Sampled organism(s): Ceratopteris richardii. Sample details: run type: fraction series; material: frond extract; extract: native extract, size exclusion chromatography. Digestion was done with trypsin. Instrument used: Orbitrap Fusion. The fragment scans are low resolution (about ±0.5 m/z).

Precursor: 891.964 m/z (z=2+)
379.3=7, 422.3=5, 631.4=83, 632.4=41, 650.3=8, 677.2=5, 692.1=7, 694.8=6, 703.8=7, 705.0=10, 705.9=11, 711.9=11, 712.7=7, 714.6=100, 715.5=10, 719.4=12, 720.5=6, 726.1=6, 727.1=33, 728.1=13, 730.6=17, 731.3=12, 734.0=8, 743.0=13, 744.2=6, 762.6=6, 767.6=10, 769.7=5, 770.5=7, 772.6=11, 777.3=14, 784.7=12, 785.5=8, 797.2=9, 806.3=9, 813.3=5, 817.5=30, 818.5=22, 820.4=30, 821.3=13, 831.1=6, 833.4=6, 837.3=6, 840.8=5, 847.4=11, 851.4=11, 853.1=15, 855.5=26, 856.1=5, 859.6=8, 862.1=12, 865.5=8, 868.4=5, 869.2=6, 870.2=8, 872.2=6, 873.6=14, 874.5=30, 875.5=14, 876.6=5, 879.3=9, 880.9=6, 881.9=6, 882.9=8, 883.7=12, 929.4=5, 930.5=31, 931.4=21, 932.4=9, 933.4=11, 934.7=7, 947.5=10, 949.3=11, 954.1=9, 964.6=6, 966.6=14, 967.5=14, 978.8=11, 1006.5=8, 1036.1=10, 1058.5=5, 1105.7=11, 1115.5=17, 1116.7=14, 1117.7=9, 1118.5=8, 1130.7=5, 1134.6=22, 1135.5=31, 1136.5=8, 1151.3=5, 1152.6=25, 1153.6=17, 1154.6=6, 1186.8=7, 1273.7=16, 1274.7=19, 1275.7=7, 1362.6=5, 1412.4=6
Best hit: TNYMSAGQISVPIVFR (0.99)
Modified residues: none
Elemental formula: C80H127N21O23S
Calculated mass: 1781.9134 Da
Bonds covered: 11 of 15
Protein: Pyruvate dehydrogenase E1 component subunit beta (KP509_22G055800, A0A8T2S5F7)
Protein's organism: Ceratopteris richardii
Identified fragments:
* 631.4 = y5
* 730.6 = y6
* 817.5 = y7
* 930.5 = y8
* 1058.5 = y9
* 1115.5 = y10
* 1186.8 = y11
* 1273.7 = y12
* 784.7 = y14²⁺
* 379.3 = b3
* 966.6 = b9
* 1152.6 = b11
* 1362.6 = b13
* 650.3 = b6-H2O
* 1134.6 = b11-H2O
* 1135.5 = b11-NH3
* 882.9 = prec-H2O²⁺
* 632.4 = y5+i
* 931.4 = y8+i
* 1116.7 = y10+i
* 1136.5 = b11-NH3+i
* 1153.6 = b11+i